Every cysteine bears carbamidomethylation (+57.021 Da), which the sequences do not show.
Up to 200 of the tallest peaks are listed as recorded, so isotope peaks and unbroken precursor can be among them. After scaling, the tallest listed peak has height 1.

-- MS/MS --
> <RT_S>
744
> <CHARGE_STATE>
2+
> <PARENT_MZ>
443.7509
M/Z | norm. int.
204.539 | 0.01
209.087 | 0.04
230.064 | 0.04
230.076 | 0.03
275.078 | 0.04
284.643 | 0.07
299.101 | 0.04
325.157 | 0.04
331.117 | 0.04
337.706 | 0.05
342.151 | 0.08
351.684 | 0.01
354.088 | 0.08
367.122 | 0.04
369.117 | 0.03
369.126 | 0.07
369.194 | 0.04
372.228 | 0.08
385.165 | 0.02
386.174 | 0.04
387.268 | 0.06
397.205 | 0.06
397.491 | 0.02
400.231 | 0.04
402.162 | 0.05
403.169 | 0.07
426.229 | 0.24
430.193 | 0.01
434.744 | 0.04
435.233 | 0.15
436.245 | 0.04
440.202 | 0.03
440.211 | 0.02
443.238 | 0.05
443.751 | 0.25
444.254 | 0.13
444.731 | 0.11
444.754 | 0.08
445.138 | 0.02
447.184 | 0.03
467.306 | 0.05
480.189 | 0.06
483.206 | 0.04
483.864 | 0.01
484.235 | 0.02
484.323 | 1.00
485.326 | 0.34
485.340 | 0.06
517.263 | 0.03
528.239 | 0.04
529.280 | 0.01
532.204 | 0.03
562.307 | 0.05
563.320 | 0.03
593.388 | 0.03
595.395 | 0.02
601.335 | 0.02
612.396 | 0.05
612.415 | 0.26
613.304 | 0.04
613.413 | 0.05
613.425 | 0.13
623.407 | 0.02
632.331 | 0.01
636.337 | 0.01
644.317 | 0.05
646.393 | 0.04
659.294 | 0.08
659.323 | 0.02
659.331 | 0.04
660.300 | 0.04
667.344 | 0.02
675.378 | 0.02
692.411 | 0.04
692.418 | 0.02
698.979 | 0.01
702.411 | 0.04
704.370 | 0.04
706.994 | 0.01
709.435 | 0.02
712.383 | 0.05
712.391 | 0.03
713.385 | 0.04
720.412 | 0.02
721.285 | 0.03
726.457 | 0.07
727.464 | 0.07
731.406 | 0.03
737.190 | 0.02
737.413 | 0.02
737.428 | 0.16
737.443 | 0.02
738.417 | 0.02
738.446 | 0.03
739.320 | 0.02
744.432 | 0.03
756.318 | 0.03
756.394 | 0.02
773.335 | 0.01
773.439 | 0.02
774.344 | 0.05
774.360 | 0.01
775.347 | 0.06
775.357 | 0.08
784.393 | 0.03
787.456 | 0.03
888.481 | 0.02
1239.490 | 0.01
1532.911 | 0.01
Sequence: CNKPIVR (confident)
Modifications: only the fixed ones
Chemical formula: C37H67N13O10S
Theoretical neutral mass: 885.4855 Da
Matched intensity: 37%
Bonds covered: 6 of 6
Protein match: GTPase (NEF87_004676, A0ABY6I0P9)
Taxon: Candidatus Lokiarchaeum
Observed mass: 885.487 Da
Order not fixed by the main ion series: none
Identified fragments: 387.268 (y3) | 484.323 (y4) | 612.415 (y5) | 726.457 (y6) | 275.078 (b2) | 403.169 (b3) | 613.304 (b5) | 712.383 (b6) | 467.306 (y4-NH3) | 595.395 (y5-NH3) | 709.435 (y6-NH3) | 385.165 (b3-H2O) | 483.206 (b4-NH3) | 434.744 (prec-H2O++) | 435.233 (prec-NH3++) | 485.326 (y4 iso1) | 613.413 (y5 iso1) | 713.385 (b6 iso1)

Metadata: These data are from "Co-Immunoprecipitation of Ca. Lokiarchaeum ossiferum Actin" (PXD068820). The specimen is from Candidatus Lokiarchaeum ossiferum. The sample: material: formaldehyde-crosslinked cell lysate; treatment: anti-Lokiactin antibody pull-down; extract: immunoprecipitation, on-bead digest. The proteins underwent trypsin digestion. Measurements were performed with timsTOF HT as the instrument.